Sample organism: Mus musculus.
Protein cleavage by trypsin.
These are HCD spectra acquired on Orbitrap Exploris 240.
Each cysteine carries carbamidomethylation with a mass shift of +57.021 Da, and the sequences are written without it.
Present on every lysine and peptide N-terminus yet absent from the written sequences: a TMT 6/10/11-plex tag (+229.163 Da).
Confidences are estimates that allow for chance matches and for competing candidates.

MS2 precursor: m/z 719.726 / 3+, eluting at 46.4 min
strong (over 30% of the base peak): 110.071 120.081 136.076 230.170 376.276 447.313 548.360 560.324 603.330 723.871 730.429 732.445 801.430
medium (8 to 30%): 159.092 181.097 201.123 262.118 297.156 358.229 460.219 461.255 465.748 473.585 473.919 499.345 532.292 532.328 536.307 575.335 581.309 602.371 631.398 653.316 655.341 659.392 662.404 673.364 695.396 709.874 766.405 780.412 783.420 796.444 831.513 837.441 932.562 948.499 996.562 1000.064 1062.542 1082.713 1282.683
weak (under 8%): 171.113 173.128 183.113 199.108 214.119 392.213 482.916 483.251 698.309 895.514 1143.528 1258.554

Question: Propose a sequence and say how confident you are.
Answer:
#1 STGGAPTFNVTVTM(+15.99)TAK	near certain

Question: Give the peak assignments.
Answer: immonium F at 120.081; intact tag at 230.170; y1 at 376.276; y2 at 447.313; PTFN internal at 460.219; b4 at 532.292; y3 at 548.360; a5 at 575.335; b5 at 603.330; y4-CH4SO at 631.398; y4 at 695.396; y5-CH4SO at 732.445; b7-H2O at 783.420; y5 at 796.444; b7 at 801.430; y6-CH4SO at 831.513; y6 at 895.514; y7-CH4SO at 932.562; b8 at 948.499; y7 at 996.562; b9 at 1062.542
Likely interfering peptide: GSSVVAYEGQSWHDYCFHCK/4 at m/z 719.59, with b3 at 461.255; y2 at 536.307; b4 at 560.324; b5 at 659.392; y3 at 673.364; b6 at 730.429; y6 at 1143.528; y7 at 1258.554